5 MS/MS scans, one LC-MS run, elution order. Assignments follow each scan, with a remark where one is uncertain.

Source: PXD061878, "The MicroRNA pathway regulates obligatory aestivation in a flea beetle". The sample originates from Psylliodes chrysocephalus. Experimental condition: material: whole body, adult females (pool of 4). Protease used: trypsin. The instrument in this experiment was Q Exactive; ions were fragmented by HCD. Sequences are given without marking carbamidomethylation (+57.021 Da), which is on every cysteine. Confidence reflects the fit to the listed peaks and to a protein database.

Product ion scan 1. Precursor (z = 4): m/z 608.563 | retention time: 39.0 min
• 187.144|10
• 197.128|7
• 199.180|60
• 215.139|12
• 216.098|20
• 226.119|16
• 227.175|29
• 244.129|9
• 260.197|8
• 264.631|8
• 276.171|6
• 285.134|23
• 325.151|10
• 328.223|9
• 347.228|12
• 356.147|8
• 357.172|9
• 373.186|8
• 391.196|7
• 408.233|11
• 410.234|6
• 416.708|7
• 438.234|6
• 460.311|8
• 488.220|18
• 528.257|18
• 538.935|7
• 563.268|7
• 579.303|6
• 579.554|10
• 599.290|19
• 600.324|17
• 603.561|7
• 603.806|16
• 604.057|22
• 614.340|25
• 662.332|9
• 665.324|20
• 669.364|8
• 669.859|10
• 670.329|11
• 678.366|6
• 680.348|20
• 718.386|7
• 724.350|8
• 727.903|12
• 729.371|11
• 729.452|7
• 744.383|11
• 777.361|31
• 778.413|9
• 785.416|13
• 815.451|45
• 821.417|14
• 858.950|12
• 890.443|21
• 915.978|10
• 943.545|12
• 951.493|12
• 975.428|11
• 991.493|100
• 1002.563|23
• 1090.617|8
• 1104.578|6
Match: DKFHANFDVQHFKPEEISIK via the M+2 peak
Match probability: 0.99
Share of listed intensity explained: 50%
Bonds covered: 16 of 19
Protein: SHSP domain-containing protein (PSYICH_LOCUS5558, A0A9P0CUG8)
Location: 64-83
Organism: Psylliodes chrysocephalus
Identified fragments:
• 187.144|10 [?]
• 197.128|7 [?]
• 199.180|60 [?]
• 215.139|12 [?]
• 216.098|20 [?]
• 226.119|16 [b2-18]
• 227.175|29 [?]
• 244.129|9 [b2]
• 260.197|8 [y2]
• 264.631|8 [b4^2]
• 276.171|6 [int KF]
• 285.134|23 [int FH]
• 325.151|10 [?]
• 328.223|9 [?]
• 347.228|12 [y3]
• 356.147|8 [int PEE]
• 357.172|9 [b6^2]
• 373.186|8 [b3-18]
• 391.196|7 [b3]
• 408.233|11 [y7^2]
• 410.234|6 [?]
• 416.708|7 [?]
• 438.234|6 [?]
• 460.311|8 [y4]
• 488.220|18 [b8^2]
• 528.257|18 [b4]
• 538.935|7 [b13^3]
• 563.268|7 [?]
• 579.303|6 [y19^4]
• 579.554|10 [y19^4+i]
• 599.290|19 [b5]
• 600.324|17 [?]
• 603.561|7 [precursor-18^4]
• 603.806|16 [precursor-17^4]
• 604.057|22 [precursor-17^4+i]
• 614.340|25 [y10^2]
• 662.332|9 [?]
• 665.324|20 [?]
• 669.364|8 [y11-18^2]
• 669.859|10 [y11-17^2]
• 670.329|11 [?]
• 678.366|6 [y11^2]
• 680.348|20 [y17^3]
• 718.386|7 [?]
• 724.350|8 [?]
• 727.903|12 [y12^2]
• 729.371|11 [y18^3]
• 729.452|7 [?]
• 744.383|11 [?]
• 777.361|31 [?]
• 778.413|9 [?]
• 785.416|13 [y13^2]
• 815.451|45 [y7]
• 821.417|14 [?]
• 858.950|12 [y14^2]
• 890.443|21 [?]
• 915.978|10 [y15^2]
• 943.545|12 [y8]
• 951.493|12 [y16^2]
• 975.428|11 [b8]
• 991.493|100 [?]
• 1002.563|23 [?]
• 1090.617|8 [y9]
• 1104.578|6 [?]

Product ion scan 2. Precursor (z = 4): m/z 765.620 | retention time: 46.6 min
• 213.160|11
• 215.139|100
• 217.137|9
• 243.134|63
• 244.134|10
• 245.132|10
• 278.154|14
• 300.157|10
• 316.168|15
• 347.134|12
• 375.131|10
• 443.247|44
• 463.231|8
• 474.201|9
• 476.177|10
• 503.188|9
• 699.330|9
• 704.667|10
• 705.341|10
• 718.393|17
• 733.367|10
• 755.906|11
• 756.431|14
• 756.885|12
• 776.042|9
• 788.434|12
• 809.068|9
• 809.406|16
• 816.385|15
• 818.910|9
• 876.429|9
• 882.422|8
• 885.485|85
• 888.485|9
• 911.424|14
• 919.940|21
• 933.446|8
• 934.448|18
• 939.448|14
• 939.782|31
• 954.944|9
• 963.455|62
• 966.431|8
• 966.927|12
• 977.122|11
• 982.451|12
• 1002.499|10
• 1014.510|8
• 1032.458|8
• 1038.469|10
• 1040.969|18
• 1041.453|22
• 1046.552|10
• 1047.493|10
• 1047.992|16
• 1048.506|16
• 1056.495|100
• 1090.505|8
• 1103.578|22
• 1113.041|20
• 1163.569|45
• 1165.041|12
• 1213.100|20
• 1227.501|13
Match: LEGNGYVTIWSSDQNKDHEPPSNLVMK via the M+1 peak
Match probability: 0.95
Share of listed intensity explained: 66%
Bonds covered: 14 of 26
Protein: Lamin (PSYICH_LOCUS3194, A0A9P0CK42)
Location: 491-517
Organism: Psylliodes chrysocephalus
Identified fragments:
• 213.160|11 [int LV]
• 215.139|100 [a2]
• 217.137|9 [?]
• 243.134|63 [b2]
• 244.134|10 [?]
• 245.132|10 [?]
• 278.154|14 [y2]
• 300.157|10 [b3]
• 316.168|15 [?]
• 347.134|12 [?]
• 375.131|10 [?]
• 443.247|44 [y8^2]
• 463.231|8 [?]
• 474.201|9 [?]
• 476.177|10 [int WSSD]
• 503.188|9 [?]
• 699.330|9 [?]
• 704.667|10 [y18^3]
• 705.341|10 [?]
• 718.393|17 [?]
• 733.367|10 [?]
• 755.906|11 [?]
• 756.431|14 [?]
• 756.885|12 [?]
• 776.042|9 [y20^3]
• 788.434|12 [y7]
• 809.068|9 [y21^3]
• 809.406|16 [y21^3+i]
• 816.385|15 [b8-18]
• 818.910|9 [y14^2]
• 876.429|9 [y15^2]
• 882.422|8 [y23^3]
• 885.485|85 [y8]
• 888.485|9 [?]
• 911.424|14 [y16-17^2]
• 919.940|21 [y16^2]
• 933.446|8 [?]
• 934.448|18 [?]
• 939.448|14 [y25^3]
• 939.782|31 [y25^3+i]
• 954.944|9 [y17-17^2]
• 963.455|62 [y17^2]
• 966.431|8 [?]
• 966.927|12 [?]
• 977.122|11 [?]
• 982.451|12 [?]
• 1002.499|10 [?]
• 1014.510|8 [?]
• 1032.458|8 [?]
• 1038.469|10 [?]
• 1040.969|18 [?]
• 1041.453|22 [?]
• 1046.552|10 [?]
• 1047.493|10 [y18-18^2]
• 1047.992|16 [y18-17^2]
• 1048.506|16 [?]
• 1056.495|100 [y18^2]
• 1090.505|8 [?]
• 1103.578|22 [?]
• 1113.041|20 [y19^2]
• 1163.569|45 [y20^2]
• 1165.041|12 [?]
• 1213.100|20 [y21^2]
• 1227.501|13 [?]

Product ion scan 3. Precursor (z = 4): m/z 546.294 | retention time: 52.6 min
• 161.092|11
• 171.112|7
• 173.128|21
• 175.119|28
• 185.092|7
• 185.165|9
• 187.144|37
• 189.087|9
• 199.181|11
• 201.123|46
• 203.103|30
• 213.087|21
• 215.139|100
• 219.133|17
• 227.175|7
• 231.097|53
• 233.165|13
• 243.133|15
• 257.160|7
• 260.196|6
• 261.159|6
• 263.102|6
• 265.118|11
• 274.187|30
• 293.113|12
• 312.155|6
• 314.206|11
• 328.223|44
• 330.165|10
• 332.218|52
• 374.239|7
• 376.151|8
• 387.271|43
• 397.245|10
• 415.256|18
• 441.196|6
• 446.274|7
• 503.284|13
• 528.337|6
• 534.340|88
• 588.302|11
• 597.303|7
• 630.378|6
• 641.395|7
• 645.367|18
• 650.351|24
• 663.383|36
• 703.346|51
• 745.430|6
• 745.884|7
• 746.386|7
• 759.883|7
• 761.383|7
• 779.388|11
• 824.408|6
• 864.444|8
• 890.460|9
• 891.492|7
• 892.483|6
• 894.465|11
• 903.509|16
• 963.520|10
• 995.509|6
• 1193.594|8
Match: TEVSKDKLEYPDIEFLVR via the M+1 peak
Match probability: 0.99
Share of listed intensity explained: 57%
Bonds covered: 10 of 17
Protein: Glucose-methanol-choline oxidoreductase N-terminal domain-containing protein (PSYICH_LOCUS8790, A0A9P0GFY0)
Location: 402-419
Organism: Psylliodes chrysocephalus
Identified fragments:
• 161.092|11 [?]
• 171.112|7 [?]
• 173.128|21 [?]
• 175.119|28 [y1]
• 185.092|7 [?]
• 185.165|9 [?]
• 187.144|37 [?]
• 189.087|9 [?]
• 199.181|11 [?]
• 201.123|46 [?]
• 203.103|30 [a2]
• 213.087|21 [b2-18]
• 215.139|100 [int LE-28]
• 219.133|17 [?]
• 227.175|7 [?]
• 231.097|53 [b2]
• 233.165|13 [int FL-28]
• 243.133|15 [int LE]
• 257.160|7 [y2-17]
• 260.196|6 [?]
• 261.159|6 [int FL]
• 263.102|6 [?]
• 265.118|11 [int EY-28]
• 274.187|30 [y2]
• 293.113|12 [int EY]
• 312.155|6 [b3-18]
• 314.206|11 [?]
• 328.223|44 [?]
• 330.165|10 [b3]
• 332.218|52 [?]
• 374.239|7 [?]
• 376.151|8 [int YPD]
• 387.271|43 [y3]
• 397.245|10 [?]
• 415.256|18 [?]
• 441.196|6 [?]
• 446.274|7 [?]
• 503.284|13 [int IEFL]
• 528.337|6 [?]
• 534.340|88 [y4]
• 588.302|11 [b10-18^2]
• 597.303|7 [b10^2]
• 630.378|6 [?]
• 641.395|7 [?]
• 645.367|18 [y5-18]
• 650.351|24 [?]
• 663.383|36 [y5]
• 703.346|51 [b12^2]
• 745.430|6 [?]
• 745.884|7 [?]
• 746.386|7 [?]
• 759.883|7 [b13^2]
• 761.383|7 [?]
• 779.388|11 [?]
• 824.408|6 [b14^2]
• 864.444|8 [?]
• 890.460|9 [?]
• 891.492|7 [y7]
• 892.483|6 [?]
• 894.465|11 [?]
• 903.509|16 [?]
• 963.520|10 [?]
• 995.509|6 [b17-17^2]
• 1193.594|8 [b10]

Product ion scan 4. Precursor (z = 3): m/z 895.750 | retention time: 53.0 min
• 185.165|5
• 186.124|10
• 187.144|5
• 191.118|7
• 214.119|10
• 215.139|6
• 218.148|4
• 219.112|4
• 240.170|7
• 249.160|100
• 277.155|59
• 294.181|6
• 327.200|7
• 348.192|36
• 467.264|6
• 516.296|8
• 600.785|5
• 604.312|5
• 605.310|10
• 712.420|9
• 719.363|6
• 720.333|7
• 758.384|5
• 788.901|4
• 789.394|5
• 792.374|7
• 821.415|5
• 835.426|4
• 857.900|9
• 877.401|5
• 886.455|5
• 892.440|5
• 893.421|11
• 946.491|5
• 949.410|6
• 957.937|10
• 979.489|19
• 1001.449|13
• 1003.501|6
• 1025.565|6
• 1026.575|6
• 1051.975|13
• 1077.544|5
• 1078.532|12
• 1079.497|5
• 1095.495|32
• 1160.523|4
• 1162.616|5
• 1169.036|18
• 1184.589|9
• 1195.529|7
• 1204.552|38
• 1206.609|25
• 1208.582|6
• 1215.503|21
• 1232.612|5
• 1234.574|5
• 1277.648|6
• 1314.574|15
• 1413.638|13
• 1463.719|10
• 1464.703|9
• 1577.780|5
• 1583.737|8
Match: YIAFSTSEAMGIVVHENDDSSHFK via the M+1 peak
Match probability: 0.99
Share of listed intensity explained: 62%
Bonds covered: 16 of 23
Protein: Uncharacterized protein (PSYICH_LOCUS9059, A0A9P0CU43)
Location: 186-209
Organism: Psylliodes chrysocephalus
Identified fragments:
• 185.165|5 [?]
• 186.124|10 [?]
• 187.144|5 [?]
• 191.118|7 [int AF-28]
• 214.119|10 [?]
• 215.139|6 [?]
• 218.148|4 [?]
• 219.112|4 [int AF]
• 240.170|7 [?]
• 249.160|100 [a2]
• 277.155|59 [b2]
• 294.181|6 [y2]
• 327.200|7 [?]
• 348.192|36 [b3]
• 467.264|6 [?]
• 516.296|8 [?]
• 600.785|5 [?]
• 604.312|5 [?]
• 605.310|10 [y5]
• 712.420|9 [?]
• 719.363|6 [?]
• 720.333|7 [y6]
• 758.384|5 [?]
• 788.901|4 [?]
• 789.394|5 [?]
• 792.374|7 [y14^2]
• 821.415|5 [?]
• 835.426|4 [?]
• 857.900|9 [y15^2]
• 877.401|5 [?]
• 886.455|5 [?]
• 892.440|5 [?]
• 893.421|11 [y16^2]
• 946.491|5 [?]
• 949.410|6 [y8]
• 957.937|10 [y17^2]
• 979.489|19 [?]
• 1001.449|13 [y18^2]
• 1003.501|6 [?]
• 1025.565|6 [?]
• 1026.575|6 [?]
• 1051.975|13 [y19^2]
• 1077.544|5 [?]
• 1078.532|12 [?]
• 1079.497|5 [?]
• 1095.495|32 [y20^2]
• 1160.523|4 [y21-17^2]
• 1162.616|5 [?]
• 1169.036|18 [y21^2]
• 1184.589|9 [?]
• 1195.529|7 [y22-18^2]
• 1204.552|38 [y22^2]
• 1206.609|25 [?]
• 1208.582|6 [?]
• 1215.503|21 [y10]
• 1232.612|5 [?]
• 1234.574|5 [?]
• 1277.648|6 [?]
• 1314.574|15 [y11]
• 1413.638|13 [y12]
• 1463.719|10 [?]
• 1464.703|9 [?]
• 1577.780|5 [?]
• 1583.737|8 [y14]

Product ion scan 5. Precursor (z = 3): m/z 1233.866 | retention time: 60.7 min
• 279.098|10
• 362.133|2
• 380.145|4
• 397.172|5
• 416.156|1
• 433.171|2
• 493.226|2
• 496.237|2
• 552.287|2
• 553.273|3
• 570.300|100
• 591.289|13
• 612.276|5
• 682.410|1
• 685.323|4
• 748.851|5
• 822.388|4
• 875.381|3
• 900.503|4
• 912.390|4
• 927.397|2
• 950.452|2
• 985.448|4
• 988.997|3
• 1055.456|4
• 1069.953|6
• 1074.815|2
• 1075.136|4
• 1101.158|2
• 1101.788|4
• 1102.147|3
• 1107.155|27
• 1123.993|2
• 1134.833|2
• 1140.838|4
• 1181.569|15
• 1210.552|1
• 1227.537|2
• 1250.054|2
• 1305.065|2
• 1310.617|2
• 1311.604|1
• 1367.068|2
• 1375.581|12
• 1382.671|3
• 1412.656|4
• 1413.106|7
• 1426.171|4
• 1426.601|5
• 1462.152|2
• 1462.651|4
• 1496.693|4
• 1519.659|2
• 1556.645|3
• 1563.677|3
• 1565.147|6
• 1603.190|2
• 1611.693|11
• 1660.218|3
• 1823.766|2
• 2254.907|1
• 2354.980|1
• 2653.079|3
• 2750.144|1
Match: YDTPPSDVSQNTFHGMFYDWEPVYHDPPSNR via the M+1 peak
Match probability: 0.80
Alternatives: YDTPPSDVSQ(deam)NTFHGMFYDWEPVYHDPPSNR - 0.15
Protein: Glycoside hydrolase family protein 48 (PSYICH_LOCUS14187, A0A9P0DCZ3)
Location: 403-433
Organism: Psylliodes chrysocephalus
Identified fragments under the best match:
• 279.098|10 [b2]
• 362.133|2 [b3-18]
• 380.145|4 [b3]
• 397.172|5 [int PPSD]
• 416.156|1 [int YHD]
• 433.171|2 [?]
• 493.226|2 [y8^2]
• 496.237|2 [int PPSDV]
• 552.287|2 [y5-18]
• 553.273|3 [y5-17]
• 570.300|100 [y5]
• 591.289|13 [y10^2]
• 612.276|5 [int PVYHD]
• 682.410|1 [?]
• 685.323|4 [y6]
• 748.851|5 [y12^2]
• 822.388|4 [y7]
• 875.381|3 [b8]
• 900.503|4 [?]
• 912.390|4 [?]
• 927.397|2 [?]
• 950.452|2 [?]
• 985.448|4 [y8]
• 988.997|3 [?]
• 1055.456|4 [y17^2]
• 1069.953|6 [?]
• 1074.815|2 [?]
• 1075.136|4 [?]
• 1101.158|2 [?]
• 1101.788|4 [?]
• 1102.147|3 [?]
• 1107.155|27 [y28^3]
• 1123.993|2 [y18^2]
• 1134.833|2 [?]
• 1140.838|4 [y29^3]
• 1181.569|15 [y10]
• 1210.552|1 [?]
• 1227.537|2 [precursor-18^3]
• 1250.054|2 [?]
• 1305.065|2 [y21^2]
• 1310.617|2 [y11]
• 1311.604|1 [?]
• 1367.068|2 [?]
• 1375.581|12 [?]
• 1382.671|3 [?]
• 1412.656|4 [?]
• 1413.106|7 [?]
• 1426.171|4 [?]
• 1426.601|5 [?]
• 1462.152|2 [y24^2]
• 1462.651|4 [y24^2+i]
• 1496.693|4 [y12]
• 1519.659|2 [y25^2]
• 1556.645|3 [b26-17^2]
• 1563.677|3 [?]
• 1565.147|6 [b26^2]
• 1603.190|2 [y27-17^2]
• 1611.693|11 [y13]
• 1660.218|3 [y28^2]
• 1823.766|2 [?]
• 2254.907|1 [?]
• 2354.980|1 [?]
• 2653.079|3 [?]
• 2750.144|1 [?]